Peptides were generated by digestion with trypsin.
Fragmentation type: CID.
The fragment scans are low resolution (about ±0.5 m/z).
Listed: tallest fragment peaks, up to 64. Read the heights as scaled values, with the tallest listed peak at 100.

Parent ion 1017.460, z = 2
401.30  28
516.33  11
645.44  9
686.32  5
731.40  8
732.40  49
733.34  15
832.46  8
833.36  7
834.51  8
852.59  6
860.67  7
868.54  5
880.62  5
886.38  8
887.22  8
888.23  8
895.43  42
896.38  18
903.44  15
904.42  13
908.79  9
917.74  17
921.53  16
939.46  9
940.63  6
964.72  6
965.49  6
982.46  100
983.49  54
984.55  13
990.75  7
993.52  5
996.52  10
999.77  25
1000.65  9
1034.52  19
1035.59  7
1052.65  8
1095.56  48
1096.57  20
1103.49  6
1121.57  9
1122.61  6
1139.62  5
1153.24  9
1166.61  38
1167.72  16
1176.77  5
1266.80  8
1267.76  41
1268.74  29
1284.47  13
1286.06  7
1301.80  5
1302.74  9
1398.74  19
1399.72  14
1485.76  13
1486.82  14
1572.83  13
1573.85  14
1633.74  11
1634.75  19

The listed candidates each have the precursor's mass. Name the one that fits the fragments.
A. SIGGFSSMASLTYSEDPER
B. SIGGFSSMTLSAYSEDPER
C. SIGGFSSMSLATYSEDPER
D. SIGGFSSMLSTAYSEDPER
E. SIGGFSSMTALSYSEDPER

The answer is E. The b and y ion matches total 15 for A, 16 for B, 15 for C, 15 for D and 20 for E.

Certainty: very strong
Fragment assignments: 401.30 -> y3, 516.33 -> y4, 645.44 -> y5, 732.40 -> y6, 733.34 -> y6+i, 860.67 -> y15^2, 868.54 -> b9, 895.43 -> y7, 896.38 -> y7+i, 917.74 -> y17^2, 921.53 -> b10-H2O, 939.46 -> b10, 940.63 -> b10+i, 982.46 -> y8, 983.49 -> y8+i, 1034.52 -> b11-H2O, 1052.65 -> b11, 1095.56 -> y9, 1096.57 -> y9+i, 1121.57 -> b12-H2O, 1139.62 -> b12, 1166.61 -> y10, 1167.72 -> y10+i, 1267.76 -> y11, 1268.74 -> y11+i, 1302.74 -> b13, 1398.74 -> y12, 1399.72 -> y12+i, 1485.76 -> y13, 1486.82 -> y13+i, 1572.83 -> y14, 1573.85 -> y14+i, 1633.74 -> b16